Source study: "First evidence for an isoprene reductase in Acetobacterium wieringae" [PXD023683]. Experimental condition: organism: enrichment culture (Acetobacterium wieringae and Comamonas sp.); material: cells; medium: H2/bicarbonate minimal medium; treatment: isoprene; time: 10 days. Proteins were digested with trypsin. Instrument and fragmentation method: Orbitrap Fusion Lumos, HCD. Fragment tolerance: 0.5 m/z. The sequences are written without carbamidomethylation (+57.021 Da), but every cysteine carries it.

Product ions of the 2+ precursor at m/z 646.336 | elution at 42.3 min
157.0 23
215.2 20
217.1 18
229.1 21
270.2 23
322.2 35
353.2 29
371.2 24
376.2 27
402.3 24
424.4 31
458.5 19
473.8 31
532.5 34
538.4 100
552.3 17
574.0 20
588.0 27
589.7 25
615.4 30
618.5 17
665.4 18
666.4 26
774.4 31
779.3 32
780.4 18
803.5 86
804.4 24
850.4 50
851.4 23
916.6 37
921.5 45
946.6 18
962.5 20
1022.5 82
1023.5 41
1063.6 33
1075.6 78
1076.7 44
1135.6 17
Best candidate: [+43.0058]-LITAANLDDFR
Confidence in the match: 0.85
Alternatives: none close
Modifications: carbamylation on the N-terminus | Formula: C56H90N16O19 | Calculated monoisotopic mass: 1290.6568 Da | Bonds covered: 8 of 10
Assignments:
157.0	b1
270.2	b2
322.2	y2
353.2	b3-H2O
371.2	b3
552.3	y4
665.4	y5
779.3	y6
780.4	y6 M+1
850.4	y7
851.4	y7 M+1
921.5	y8
1022.5	y9
1023.5	y9 M+1
1135.6	y10